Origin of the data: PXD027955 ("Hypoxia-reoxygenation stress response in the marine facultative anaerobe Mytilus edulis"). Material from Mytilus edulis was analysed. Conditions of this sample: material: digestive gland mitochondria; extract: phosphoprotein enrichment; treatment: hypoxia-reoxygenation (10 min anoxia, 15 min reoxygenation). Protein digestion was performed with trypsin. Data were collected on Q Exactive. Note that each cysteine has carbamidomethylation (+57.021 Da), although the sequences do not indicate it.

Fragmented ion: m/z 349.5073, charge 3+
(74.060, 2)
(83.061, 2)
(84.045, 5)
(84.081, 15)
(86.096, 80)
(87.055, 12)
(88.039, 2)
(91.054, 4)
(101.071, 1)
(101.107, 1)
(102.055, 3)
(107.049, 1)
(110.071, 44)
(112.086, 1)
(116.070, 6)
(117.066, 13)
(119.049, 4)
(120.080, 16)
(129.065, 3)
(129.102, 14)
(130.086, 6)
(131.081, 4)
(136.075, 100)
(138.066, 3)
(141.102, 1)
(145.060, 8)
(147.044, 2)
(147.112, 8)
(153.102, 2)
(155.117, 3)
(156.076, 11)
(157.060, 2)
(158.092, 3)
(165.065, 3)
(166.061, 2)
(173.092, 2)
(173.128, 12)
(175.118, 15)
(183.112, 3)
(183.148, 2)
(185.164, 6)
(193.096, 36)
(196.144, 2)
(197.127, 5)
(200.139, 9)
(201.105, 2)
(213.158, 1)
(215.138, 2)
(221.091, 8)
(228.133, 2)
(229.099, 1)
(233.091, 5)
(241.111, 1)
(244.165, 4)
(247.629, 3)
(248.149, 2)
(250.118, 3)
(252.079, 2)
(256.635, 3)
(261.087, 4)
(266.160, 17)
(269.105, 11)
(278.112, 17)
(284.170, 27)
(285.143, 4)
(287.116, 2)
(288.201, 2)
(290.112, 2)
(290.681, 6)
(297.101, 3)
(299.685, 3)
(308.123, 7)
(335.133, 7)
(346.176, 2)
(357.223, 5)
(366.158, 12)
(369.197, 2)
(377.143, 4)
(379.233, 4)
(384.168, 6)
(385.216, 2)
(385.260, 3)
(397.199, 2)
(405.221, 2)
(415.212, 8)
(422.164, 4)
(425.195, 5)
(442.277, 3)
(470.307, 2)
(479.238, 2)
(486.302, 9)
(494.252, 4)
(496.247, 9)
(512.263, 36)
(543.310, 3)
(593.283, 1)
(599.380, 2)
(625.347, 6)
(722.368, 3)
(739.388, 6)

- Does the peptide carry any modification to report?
  Modifications to report: none.

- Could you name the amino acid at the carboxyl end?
  K, that is, lysine.

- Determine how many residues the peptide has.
  The peptide has 9 residues.

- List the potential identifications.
  SGYNLPMHK (99%)

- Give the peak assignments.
  147.11 is y1; 74.06 is y1++; 284.17 is y2; 415.21 is y3; 512.26 is y4; 256.64 is y4++; 625.35 is y5; 739.39 is y6; 145.06 is b2; 308.12 is b3; 422.16 is b4; 129.10 is y1-H2O; 130.09 is y1-NH3; 266.16 is y2-H2O; 397.20 is y3-H2O; 494.25 is y4-H2O; 722.37 is y6-NH3; 290.11 is b3-H2O; 117.07 is a2; 193.10 is internal-GY-CO; 200.14 is internal-NL-CO; 201.11 is internal-PM-CO; 221.09 is internal-GY; 228.13 is internal-NL; 229.10 is internal-PM; 241.11 is internal-MH-CO; 250.12 is internal-YN-CO; 269.11 is internal-MH; 278.11 is internal-YN; 335.13 is internal-GYN; 366.16 is internal-PMH; 479.24 is internal-LPMH; 84.08 is imm. K-NH3; 86.10 is imm. L/I; 87.06 is imm. N; 101.11 is imm. K; 110.07 is imm. H; 136.08 is imm. Y

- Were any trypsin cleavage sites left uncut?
  No site was missed.